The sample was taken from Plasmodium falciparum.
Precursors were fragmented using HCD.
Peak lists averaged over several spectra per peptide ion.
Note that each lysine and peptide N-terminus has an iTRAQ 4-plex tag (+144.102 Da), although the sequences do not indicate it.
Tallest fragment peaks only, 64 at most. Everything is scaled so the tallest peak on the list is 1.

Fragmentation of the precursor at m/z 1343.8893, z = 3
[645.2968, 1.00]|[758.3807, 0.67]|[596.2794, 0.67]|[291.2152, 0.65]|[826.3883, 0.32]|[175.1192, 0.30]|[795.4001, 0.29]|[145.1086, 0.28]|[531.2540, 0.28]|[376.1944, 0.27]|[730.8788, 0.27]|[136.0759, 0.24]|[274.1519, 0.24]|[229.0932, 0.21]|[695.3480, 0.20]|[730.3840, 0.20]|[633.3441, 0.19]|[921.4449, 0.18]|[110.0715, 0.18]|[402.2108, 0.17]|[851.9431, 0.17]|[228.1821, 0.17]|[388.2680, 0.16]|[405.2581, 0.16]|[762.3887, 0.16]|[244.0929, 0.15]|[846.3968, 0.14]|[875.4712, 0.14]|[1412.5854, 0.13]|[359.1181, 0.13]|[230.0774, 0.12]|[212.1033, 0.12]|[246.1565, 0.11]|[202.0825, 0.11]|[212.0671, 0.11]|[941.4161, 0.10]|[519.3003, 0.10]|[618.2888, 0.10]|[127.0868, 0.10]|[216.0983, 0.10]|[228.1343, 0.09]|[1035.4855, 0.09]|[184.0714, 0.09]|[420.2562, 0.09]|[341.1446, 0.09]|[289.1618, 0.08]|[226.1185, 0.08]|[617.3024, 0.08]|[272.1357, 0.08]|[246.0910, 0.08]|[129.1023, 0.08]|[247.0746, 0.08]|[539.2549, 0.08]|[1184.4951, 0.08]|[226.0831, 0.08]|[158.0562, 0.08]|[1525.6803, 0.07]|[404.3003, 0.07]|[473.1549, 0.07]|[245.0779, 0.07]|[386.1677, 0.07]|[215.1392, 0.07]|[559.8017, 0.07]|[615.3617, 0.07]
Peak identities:
  136.0759 Imm-Y
  145.1086 intact tag
  175.1192 y1
  184.0714 internal-NS-H2O
  202.0825 internal-NS
  216.0983 internal-EN-CO
  226.0831 internal-EN-H2O
  228.1343 internal-NI
  229.0932 internal-NN
  244.0929 internal-EN
  245.0779 internal-ED
  246.0910 internal-NM
  246.1565 a1
  247.0746 internal-MD
  272.1357 y2-NH3
  274.1519 b1
  289.1618 y2
  359.1181 internal-NED
  376.1944 y3
  402.2108 b2
  531.2540 b3
  539.2549 y4
  596.2794 y5
  617.3024 a4
  645.2968 b4
  695.3480 y6
  730.3840 a5
  758.3807 b5
  826.3883 y7
  921.4449 b6
  941.4161 y8
  1035.4855 b7
  1184.4951 y10
  1412.5854 y12
  1525.6803 y13
Rank 1: EQENIYNSNMNGTENNMDMMLNNNEDMVGYSNR
Confidence: firm
Close rivals: none close
Modified residues: only the fixed ones; Formula: C157[13C]3H249N48[15N]O63S5